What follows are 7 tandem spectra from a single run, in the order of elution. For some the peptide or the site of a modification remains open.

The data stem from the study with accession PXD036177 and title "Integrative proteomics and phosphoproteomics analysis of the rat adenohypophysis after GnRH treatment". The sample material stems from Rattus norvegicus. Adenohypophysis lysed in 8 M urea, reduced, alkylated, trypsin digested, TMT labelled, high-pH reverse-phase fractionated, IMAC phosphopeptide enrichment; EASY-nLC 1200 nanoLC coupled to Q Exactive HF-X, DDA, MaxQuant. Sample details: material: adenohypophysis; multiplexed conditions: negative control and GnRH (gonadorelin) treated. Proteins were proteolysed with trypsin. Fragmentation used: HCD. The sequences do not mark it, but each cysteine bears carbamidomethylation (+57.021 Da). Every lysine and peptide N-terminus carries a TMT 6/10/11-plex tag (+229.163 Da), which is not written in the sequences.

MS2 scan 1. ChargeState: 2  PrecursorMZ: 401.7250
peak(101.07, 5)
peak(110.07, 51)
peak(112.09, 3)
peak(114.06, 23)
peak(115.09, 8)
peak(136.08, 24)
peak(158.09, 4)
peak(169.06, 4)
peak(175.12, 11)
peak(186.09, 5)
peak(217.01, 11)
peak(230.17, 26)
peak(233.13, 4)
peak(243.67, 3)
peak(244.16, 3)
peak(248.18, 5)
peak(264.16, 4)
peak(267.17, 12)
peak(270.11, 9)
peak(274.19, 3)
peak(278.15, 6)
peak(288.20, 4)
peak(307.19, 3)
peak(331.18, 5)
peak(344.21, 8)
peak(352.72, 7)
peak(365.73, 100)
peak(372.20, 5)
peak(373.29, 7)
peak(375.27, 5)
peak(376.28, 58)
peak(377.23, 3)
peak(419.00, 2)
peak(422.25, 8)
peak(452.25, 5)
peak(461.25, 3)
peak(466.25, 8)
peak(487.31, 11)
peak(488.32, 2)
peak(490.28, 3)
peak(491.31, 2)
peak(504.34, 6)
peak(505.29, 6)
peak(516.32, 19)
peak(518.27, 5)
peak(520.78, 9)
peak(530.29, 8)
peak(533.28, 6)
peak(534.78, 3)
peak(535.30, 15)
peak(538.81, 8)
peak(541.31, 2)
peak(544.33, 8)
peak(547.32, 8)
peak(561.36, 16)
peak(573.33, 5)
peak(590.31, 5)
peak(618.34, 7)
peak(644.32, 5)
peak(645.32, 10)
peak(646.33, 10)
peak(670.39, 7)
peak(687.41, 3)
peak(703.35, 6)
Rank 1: unknown

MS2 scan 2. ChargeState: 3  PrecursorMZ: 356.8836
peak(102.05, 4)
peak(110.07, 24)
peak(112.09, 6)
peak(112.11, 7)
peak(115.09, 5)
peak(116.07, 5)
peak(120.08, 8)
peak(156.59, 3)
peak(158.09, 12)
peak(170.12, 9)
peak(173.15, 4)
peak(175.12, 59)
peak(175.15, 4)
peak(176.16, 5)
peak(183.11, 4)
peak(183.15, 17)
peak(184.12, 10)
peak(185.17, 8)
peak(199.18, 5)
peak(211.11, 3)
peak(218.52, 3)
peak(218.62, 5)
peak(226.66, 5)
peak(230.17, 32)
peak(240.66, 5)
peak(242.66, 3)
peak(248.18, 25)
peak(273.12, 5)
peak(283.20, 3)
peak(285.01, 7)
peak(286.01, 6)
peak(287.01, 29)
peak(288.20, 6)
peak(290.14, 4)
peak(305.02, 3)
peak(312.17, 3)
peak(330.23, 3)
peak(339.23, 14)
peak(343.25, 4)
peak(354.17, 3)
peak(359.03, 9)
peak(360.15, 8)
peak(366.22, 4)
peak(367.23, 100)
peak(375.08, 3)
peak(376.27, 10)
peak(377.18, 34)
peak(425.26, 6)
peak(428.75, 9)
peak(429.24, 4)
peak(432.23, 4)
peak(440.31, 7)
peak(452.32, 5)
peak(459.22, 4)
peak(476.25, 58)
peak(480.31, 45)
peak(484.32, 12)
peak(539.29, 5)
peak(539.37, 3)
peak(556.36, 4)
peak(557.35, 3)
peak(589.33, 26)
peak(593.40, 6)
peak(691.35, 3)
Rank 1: HILVSDR
Confidence in the match: highly likely, 90%
Competing matches: none close
Labelled peaks:
peak(102.05, 4) "?"
peak(110.07, 24) "H immonium"
peak(112.09, 6) "R-17 immonium"
peak(112.11, 7) "?"
peak(115.09, 5) "?"
peak(116.07, 5) "?"
peak(120.08, 8) "?"
peak(156.59, 3) "?"
peak(158.09, 12) "y1-17"
peak(170.12, 9) "?"
peak(173.15, 4) "?"
peak(175.12, 59) "y1"
peak(175.15, 4) "?"
peak(176.16, 5) "?"
peak(183.11, 4) "?"
peak(183.15, 17) "?"
peak(184.12, 10) "b1^2+"
peak(185.17, 8) "?"
peak(199.18, 5) "?"
peak(211.11, 3) "?"
peak(218.52, 3) "?"
peak(218.62, 5) "?"
peak(226.66, 5) "?"
peak(230.17, 32) "cleaved tag"
peak(240.66, 5) "b2^2+"
peak(242.66, 3) "?"
peak(248.18, 25) "?"
peak(273.12, 5) "y2-17"
peak(283.20, 3) "?"
peak(285.01, 7) "?"
peak(286.01, 6) "?"
peak(287.01, 29) "?"
peak(288.20, 6) "?"
peak(290.14, 4) "y2"
peak(305.02, 3) "?"
peak(312.17, 3) "?"
peak(330.23, 3) "?"
peak(339.23, 14) "a1"
peak(343.25, 4) "?"
peak(354.17, 3) "?"
peak(359.03, 9) "?"
peak(360.15, 8) "y3-17"
peak(366.22, 4) "?"
peak(367.23, 100) "b1"
peak(375.08, 3) "?"
peak(376.27, 10) "?"
peak(377.18, 34) "y3"
peak(425.26, 6) "?"
peak(428.75, 9) "?"
peak(429.24, 4) "?"
peak(432.23, 4) "?"
peak(440.31, 7) "?"
peak(452.32, 5) "a2"
peak(459.22, 4) "y4-17"
peak(476.25, 58) "y4"
peak(480.31, 45) "b2"
peak(484.32, 12) "?"
peak(539.29, 5) "?"
peak(539.37, 3) "?"
peak(556.36, 4) "?"
peak(557.35, 3) "?"
peak(589.33, 26) "y5"
peak(593.40, 6) "b3"
peak(691.35, 3) "?"

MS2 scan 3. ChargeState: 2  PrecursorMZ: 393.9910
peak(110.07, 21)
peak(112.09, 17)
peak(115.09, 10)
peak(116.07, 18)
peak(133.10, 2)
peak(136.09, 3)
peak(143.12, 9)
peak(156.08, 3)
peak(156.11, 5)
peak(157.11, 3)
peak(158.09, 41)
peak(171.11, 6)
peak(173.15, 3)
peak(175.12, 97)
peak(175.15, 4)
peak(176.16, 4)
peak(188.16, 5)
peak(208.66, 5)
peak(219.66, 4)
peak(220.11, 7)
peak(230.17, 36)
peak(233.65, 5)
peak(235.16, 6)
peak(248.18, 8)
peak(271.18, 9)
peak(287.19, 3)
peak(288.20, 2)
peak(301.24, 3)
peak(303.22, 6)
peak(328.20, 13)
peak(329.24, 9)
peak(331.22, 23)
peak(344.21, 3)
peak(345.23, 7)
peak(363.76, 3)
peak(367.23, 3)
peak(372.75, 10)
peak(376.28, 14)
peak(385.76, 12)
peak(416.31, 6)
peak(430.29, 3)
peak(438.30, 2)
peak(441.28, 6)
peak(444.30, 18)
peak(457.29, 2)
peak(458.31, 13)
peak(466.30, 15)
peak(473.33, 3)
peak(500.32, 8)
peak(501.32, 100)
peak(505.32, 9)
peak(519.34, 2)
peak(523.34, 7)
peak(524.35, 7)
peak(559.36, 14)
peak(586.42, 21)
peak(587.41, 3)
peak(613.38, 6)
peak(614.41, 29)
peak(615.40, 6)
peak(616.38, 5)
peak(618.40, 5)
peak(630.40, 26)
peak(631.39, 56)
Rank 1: no peptide assigned

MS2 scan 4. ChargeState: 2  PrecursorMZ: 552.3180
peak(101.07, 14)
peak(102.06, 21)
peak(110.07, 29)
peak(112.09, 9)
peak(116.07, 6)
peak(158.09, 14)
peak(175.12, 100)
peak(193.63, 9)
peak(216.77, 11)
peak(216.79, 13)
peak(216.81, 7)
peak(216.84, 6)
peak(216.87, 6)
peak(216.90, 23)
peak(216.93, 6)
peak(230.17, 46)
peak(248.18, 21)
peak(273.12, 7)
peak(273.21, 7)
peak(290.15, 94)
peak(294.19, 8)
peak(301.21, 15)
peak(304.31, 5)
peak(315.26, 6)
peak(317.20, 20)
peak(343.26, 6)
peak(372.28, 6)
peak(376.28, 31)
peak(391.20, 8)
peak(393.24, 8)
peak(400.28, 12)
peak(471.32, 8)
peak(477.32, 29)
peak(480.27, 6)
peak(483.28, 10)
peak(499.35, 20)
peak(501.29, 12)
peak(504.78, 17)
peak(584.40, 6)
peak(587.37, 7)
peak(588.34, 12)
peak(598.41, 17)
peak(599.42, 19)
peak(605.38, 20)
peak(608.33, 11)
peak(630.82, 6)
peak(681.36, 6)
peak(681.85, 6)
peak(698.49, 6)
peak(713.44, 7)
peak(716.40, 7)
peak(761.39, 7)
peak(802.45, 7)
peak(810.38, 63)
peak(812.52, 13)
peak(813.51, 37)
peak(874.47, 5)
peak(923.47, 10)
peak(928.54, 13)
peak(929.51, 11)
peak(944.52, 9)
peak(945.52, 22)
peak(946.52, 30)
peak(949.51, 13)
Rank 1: LQELTDR
Confidence in the match: less likely, 20%
Competing matches: LQLESER [less likely, 10%]
Another sequence also explains some of the peaks.
Labelled peaks, assuming the first:
peak(101.07, 14) "Q immonium"
peak(102.06, 21) "E immonium"
peak(110.07, 29) "?"
peak(112.09, 9) "R-17 immonium"
peak(116.07, 6) "?"
peak(158.09, 14) "y1-17"
peak(175.12, 100) "y1"
peak(193.63, 9) "?"
peak(216.77, 11) "?"
peak(216.79, 13) "?"
peak(216.81, 7) "?"
peak(216.84, 6) "?"
peak(216.87, 6) "?"
peak(216.90, 23) "?"
peak(216.93, 6) "?"
peak(230.17, 46) "cleaved tag"
peak(248.18, 21) "?"
peak(273.12, 7) "y2-17"
peak(273.21, 7) "?"
peak(290.15, 94) "y2"
peak(294.19, 8) "?"
peak(301.21, 15) "?"
peak(304.31, 5) "?"
peak(315.26, 6) "a1"
peak(317.20, 20) "?"
peak(343.26, 6) "b1"
peak(372.28, 6) "?"
peak(376.28, 31) "?"
peak(391.20, 8) "y3"
peak(393.24, 8) "?"
peak(400.28, 12) "?"
peak(471.32, 8) "b2"
peak(477.32, 29) "?"
peak(480.27, 6) "?"
peak(483.28, 10) "?"
peak(499.35, 20) "?"
peak(501.29, 12) "?"
peak(504.78, 17) "?"
peak(584.40, 6) "?"
peak(587.37, 7) "?"
peak(588.34, 12) "?"
peak(598.41, 17) "?"
peak(599.42, 19) "?"
peak(605.38, 20) "?"
peak(608.33, 11) "?"
peak(630.82, 6) "?"
peak(681.36, 6) "?"
peak(681.85, 6) "?"
peak(698.49, 6) "?"
peak(713.44, 7) "b4"
peak(716.40, 7) "?"
peak(761.39, 7) "y6"
peak(802.45, 7) "?"
peak(810.38, 63) "?"
peak(812.52, 13) "?"
peak(813.51, 37) "?"
peak(874.47, 5) "?"
peak(923.47, 10) "?"
peak(928.54, 13) "?"
peak(929.51, 11) "b6"
peak(944.52, 9) "?"
peak(945.52, 22) "?"
peak(946.52, 30) "?"
peak(949.51, 13) "?"
Probably mixed in: YSQSDLEQTK (3+), giving y1 376.28, y2 477.32, b2 480.27, y3 605.38, b3 608.33, b5 810.38, b6 923.47

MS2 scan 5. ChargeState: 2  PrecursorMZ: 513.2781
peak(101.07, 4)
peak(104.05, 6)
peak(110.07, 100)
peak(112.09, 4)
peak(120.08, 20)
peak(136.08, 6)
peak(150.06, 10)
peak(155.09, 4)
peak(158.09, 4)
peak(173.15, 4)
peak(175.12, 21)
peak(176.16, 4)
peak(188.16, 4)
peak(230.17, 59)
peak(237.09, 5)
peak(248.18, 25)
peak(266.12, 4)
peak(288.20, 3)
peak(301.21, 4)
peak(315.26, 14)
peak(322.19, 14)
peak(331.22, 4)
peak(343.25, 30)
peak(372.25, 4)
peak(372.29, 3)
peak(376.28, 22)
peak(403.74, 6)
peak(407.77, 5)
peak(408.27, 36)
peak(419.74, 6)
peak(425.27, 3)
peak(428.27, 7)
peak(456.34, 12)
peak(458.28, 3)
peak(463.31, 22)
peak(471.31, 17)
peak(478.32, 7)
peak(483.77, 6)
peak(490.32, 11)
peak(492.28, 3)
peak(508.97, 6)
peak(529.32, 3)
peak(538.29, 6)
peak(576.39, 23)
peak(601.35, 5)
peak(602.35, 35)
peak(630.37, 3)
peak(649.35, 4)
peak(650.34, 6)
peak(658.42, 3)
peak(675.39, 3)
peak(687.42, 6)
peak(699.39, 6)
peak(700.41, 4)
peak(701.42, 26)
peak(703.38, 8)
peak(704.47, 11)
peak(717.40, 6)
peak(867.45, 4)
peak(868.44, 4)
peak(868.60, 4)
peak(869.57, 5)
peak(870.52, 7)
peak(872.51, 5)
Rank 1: none found

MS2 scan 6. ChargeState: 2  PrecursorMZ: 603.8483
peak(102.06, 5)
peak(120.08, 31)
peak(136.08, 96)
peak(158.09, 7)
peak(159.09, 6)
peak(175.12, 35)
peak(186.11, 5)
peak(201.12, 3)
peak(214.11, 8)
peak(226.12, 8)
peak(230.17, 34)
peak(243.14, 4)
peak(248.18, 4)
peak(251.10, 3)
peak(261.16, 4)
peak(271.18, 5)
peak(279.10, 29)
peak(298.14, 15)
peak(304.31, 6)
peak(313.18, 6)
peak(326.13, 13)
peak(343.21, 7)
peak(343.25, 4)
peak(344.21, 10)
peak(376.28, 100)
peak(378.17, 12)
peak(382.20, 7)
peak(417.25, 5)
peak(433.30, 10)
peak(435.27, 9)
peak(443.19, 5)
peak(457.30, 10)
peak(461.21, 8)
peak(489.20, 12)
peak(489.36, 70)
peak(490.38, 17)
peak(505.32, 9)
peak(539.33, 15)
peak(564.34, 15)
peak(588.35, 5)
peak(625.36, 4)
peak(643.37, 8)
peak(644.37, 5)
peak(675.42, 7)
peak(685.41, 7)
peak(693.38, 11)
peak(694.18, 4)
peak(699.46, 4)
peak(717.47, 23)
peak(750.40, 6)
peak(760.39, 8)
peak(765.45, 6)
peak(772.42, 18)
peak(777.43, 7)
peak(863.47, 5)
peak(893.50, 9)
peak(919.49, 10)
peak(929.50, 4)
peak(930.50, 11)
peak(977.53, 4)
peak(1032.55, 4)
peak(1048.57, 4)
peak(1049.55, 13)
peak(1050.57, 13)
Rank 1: NIWEFLR
Confidence in the match: highly likely, 85%
Competing matches: none close
Labelled peaks:
peak(102.06, 5) "E immonium"
peak(120.08, 31) "F immonium"
peak(136.08, 96) "?"
peak(158.09, 7) "y1-17"
peak(159.09, 6) "W immonium"
peak(175.12, 35) "y1"
peak(186.11, 5) "?"
peak(201.12, 3) "?"
peak(214.11, 8) "?"
peak(226.12, 8) "?"
peak(230.17, 34) "cleaved tag"
peak(243.14, 4) "?"
peak(248.18, 4) "?"
peak(251.10, 3) "?"
peak(261.16, 4) "?"
peak(271.18, 5) "y2-17"
peak(279.10, 29) "?"
peak(298.14, 15) "?"
peak(304.31, 6) "?"
peak(313.18, 6) "?"
peak(326.13, 13) "?"
peak(343.21, 7) "?"
peak(343.25, 4) "?"
peak(344.21, 10) "b1"
peak(376.28, 100) "?"
peak(378.17, 12) "?"
peak(382.20, 7) "?"
peak(417.25, 5) "?"
peak(433.30, 10) "?"
peak(435.27, 9) "y3"
peak(443.19, 5) "?"
peak(457.30, 10) "b2"
peak(461.21, 8) "?"
peak(489.20, 12) "?"
peak(489.36, 70) "?"
peak(490.38, 17) "?"
peak(505.32, 9) "?"
peak(539.33, 15) "?"
peak(564.34, 15) "?"
peak(588.35, 5) "?"
peak(625.36, 4) "b3-18"
peak(643.37, 8) "b3"
peak(644.37, 5) "?"
peak(675.42, 7) "?"
peak(685.41, 7) "?"
peak(693.38, 11) "?"
peak(694.18, 4) "?"
peak(699.46, 4) "?"
peak(717.47, 23) "?"
peak(750.40, 6) "y5"
peak(760.39, 8) "?"
peak(765.45, 6) "?"
peak(772.42, 18) "b4"
peak(777.43, 7) "?"
peak(863.47, 5) "y6"
peak(893.50, 9) "?"
peak(919.49, 10) "b5"
peak(929.50, 4) "?"
peak(930.50, 11) "?"
peak(977.53, 4) "?"
peak(1032.55, 4) "?"
peak(1048.57, 4) "?"
peak(1049.55, 13) "?"
peak(1050.57, 13) "?"

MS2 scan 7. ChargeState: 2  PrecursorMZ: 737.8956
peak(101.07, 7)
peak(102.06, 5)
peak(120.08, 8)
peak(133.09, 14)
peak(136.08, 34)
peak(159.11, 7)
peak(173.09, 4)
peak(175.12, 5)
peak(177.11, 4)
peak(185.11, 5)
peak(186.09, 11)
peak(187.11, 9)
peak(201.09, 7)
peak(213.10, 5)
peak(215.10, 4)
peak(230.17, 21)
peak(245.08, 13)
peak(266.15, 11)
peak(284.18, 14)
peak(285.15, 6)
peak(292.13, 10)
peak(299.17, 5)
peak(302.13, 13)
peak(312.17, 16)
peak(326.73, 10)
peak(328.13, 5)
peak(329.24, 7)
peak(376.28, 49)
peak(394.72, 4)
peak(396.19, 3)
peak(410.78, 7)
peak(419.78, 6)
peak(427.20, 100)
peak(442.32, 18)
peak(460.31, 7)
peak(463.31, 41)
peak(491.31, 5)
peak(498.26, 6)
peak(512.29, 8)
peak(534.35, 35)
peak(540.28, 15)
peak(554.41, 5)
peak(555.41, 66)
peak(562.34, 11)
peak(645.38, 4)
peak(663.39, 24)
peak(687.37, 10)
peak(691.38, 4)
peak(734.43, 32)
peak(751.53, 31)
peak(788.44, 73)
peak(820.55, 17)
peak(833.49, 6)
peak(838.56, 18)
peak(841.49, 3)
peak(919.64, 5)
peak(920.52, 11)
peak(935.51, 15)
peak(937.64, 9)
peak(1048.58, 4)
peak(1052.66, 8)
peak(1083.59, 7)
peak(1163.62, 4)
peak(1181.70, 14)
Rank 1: unidentified